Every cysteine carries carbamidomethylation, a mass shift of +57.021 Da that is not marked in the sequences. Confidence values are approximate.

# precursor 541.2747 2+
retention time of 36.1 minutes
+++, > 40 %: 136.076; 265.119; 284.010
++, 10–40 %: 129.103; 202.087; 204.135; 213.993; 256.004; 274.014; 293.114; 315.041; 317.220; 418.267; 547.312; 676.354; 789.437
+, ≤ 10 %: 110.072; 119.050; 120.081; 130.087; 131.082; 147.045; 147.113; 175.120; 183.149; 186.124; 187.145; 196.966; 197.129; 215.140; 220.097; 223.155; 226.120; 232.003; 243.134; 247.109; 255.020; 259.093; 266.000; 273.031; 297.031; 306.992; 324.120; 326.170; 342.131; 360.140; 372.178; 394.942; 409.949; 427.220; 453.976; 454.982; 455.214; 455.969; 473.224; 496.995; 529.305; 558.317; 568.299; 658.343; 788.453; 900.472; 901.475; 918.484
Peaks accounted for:
| m/z | ion |
|---|---|
| 147.113 | y1 +K |
| 204.135 | y2 +G |
| 317.220 | y3 +L |
| 418.267 | y4 +T |
| 547.312 | y5 +E |
| 676.354 | y6 +Q[+0.9840] |
| 789.437 | y7 +L |
| 918.484 | y8 +E |
| 293.114 | b2 +YE |
| 129.103 | y1-H2O |
| 130.087 | y1-NH3 |
| 186.124 | y2-H2O |
| 529.305 | y5-H2O |
| 658.343 | y6-H2O |
| 900.472 | y8-H2O |
| 265.119 | a2 |
| 187.145 | internal TL-CO |
| 197.129 | internal TL-H2O |
| 215.140 | internal TL |
| 243.134 | internal EL |
| 259.093 | internal Q[+0.9840]E |
| 342.131 | internal Q[+0.9840]ET-H2O |
| 360.140 | internal Q[+0.9840]ET |
| 372.178 | internal ELQ[+0.9840] |
| 473.224 | internal LQ[+0.9840]ET |
| 136.076 | imm Y |
| 901.475 | y8-H2O 13C |
Likeliest peptide: YELQ[+0.9840]ETLGK
Match probability: 0.99
Modifications: deamidation on Q4
Molecular formula: C48H76N10O18
Monoisotopic mass: 1080.5339 Da
Explained intensity: 61%
Cleavages seen: 8 of 8
Order not shown by the fragments: none

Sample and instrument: The sample derives from Homo sapiens. Digestion of the proteins employed trypsin. Ions fragmented via HCD.